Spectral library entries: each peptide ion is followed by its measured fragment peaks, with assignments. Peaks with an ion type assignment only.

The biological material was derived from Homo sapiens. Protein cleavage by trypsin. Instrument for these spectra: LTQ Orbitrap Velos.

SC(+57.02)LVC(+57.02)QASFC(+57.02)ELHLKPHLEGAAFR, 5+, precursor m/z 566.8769
(220.074,8.8) [a2] (223.155,25.0) [internal-LH-CO] (235.119,26.8) [internal-PH] (248.069,57.4) [b2] (251.150,46.8) [internal-LH]
(289.097,20.2) [internal-C(+57.02)Q] (290.080,16.8) [internal-C(+57.02)E] (308.105,5.5) [internal-FC(+57.02)] (361.153,71.0) [b3] (364.231,7.5) [internal-LHL]
(373.188,5.4) [internal-C(+57.02)LV] (380.194,8.9) [internal-ELH] (403.165,6.2) [internal-C(+57.02)EL] (450.737,20.5) [y8++] (460.223,39.3) [b4]
(477.247,6.1) [internal-PHLE] (499.263,20.3) [y9++] (521.283,41.8) [y5] (540.223,6.9) [internal-C(+57.02)ELH] (563.313,8.2) [y10++]
(593.309,7.3) [y15+++] (619.853,7.9) [y11++] (650.324,62.0) [y6] (744.927,6.2) [y13++] (745.430,6.9) [y13++ iso1]
(763.407,71.3) [y7] (889.470,6.2) [y15++] (900.468,10.2) [y8] (997.521,100.0) [y9] (1125.615,20.1) [y10]
ID confidence: 99%

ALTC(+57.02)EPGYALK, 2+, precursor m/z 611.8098
(86.097,95.9) [imm L/I] (102.055,7.3) [imm E] (129.102,17.9) [y1-H2O] (130.086,15.6) [y1-NH3] (133.043,8.3) [imm C(cam)]
(136.075,15.2) [imm Y] (147.113,25.1) [y1] (155.081,11.8) [internal-PG] (157.133,100.0) [a2] (185.128,46.5) [b2]
(215.140,2.2) [internal-LT] (234.091,6.8) [internal-TC(+57.02)-CO] (235.109,2.2) [internal-YA] (242.186,2.1) [y2-H2O] (244.075,3.4) [internal-TC(+57.02)-H2O]
(260.196,13.6) [y2] (262.085,26.8) [internal-TC(+57.02)] (268.164,2.7) [b3-H2O] (286.177,5.8) [b3] (290.079,10.5) [internal-C(+57.02)E]
(292.128,7.2) [internal-GYA] (318.144,29.8) [internal-PGY] (324.689,1.9) [y6++] (331.233,14.7) [y3] (389.181,37.8) [internal-PGYA]
(391.128,6.8) [internal-TC(+57.02)E] (494.295,6.6) [y4] (502.265,14.7) [internal-PGYAL] (551.320,8.6) [y5] (648.371,76.3) [y6]
(759.402,10.8) [y7-H2O] (777.411,8.9) [y7] (937.443,10.5) [y8] (1038.490,7.5) [y9]
ID confidence: 99%

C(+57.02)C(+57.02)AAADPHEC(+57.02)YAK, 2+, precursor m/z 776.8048
(110.071,6.5) [imm H] (129.102,11.1) [y1-H2O] (130.085,4.0) [y1-NH3] (133.042,31.7) [a1] (147.112,12.2) [y1]
(218.149,33.1) [y2] (321.069,50.1) [b2] (364.162,6.7) [internal-PHE] (392.106,76.9) [b3] (463.142,7.3) [b4]
(541.242,26.2) [y4] (670.284,10.9) [y5] (758.289,11.7) [internal-PHEC(+57.02)YA] (904.396,100.0) [y7]
ID confidence: 99%

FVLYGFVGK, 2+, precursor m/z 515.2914
(72.082,23.4) [imm V] (84.081,4.9) [imm K-NH3] (86.097,19.4) [imm L/I] (120.081,100.0) [imm F] (129.102,6.1) [y1-H2O]
(130.086,2.7) [y1-NH3] (136.075,7.0) [imm Y] (147.112,3.2) [y1] (177.102,2.5) [internal-GF-CO] (186.123,3.2) [y2-H2O]
(204.134,16.5) [y2] (205.097,3.1) [internal-GF] (219.149,48.2) [a2] (221.092,2.7) [internal-YG] (247.144,12.9) [b2]
(249.159,8.4) [internal-LY-CO] (277.154,5.7) [internal-LY] (303.202,12.6) [y3] (304.164,3.2) [internal-GFV] (334.175,9.0) [internal-LYG]
(368.160,8.2) [internal-YGF] (467.229,2.0) [internal-YGFV] (481.244,1.3) [internal-LYGF] (507.293,6.8) [y5] (670.355,5.2) [y6]
(783.441,4.8) [y7]
ID confidence: 99%

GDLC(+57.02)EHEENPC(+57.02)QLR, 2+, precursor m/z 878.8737
(133.043,17.0) [imm C(cam)] (158.092,13.2) [y1-NH3] (175.119,64.6) [y1] (239.115,13.0) [internal-EH-CO] (249.098,15.9) [internal-EH-H2O]
(267.109,19.8) [internal-EH] (288.205,11.2) [y2] (290.081,13.7) [internal-C(+57.02)E] (591.767,18.1) [y9++] (673.345,100.0) [y5]
(684.278,12.9) [a6] (712.273,14.7) [b6] (787.386,47.4) [y6] (792.850,16.8) [y12++] (916.434,81.2) [y7]
(1045.470,74.1) [y8] (1182.537,47.2) [y9] (1311.581,16.7) [y10]
ID confidence: 99%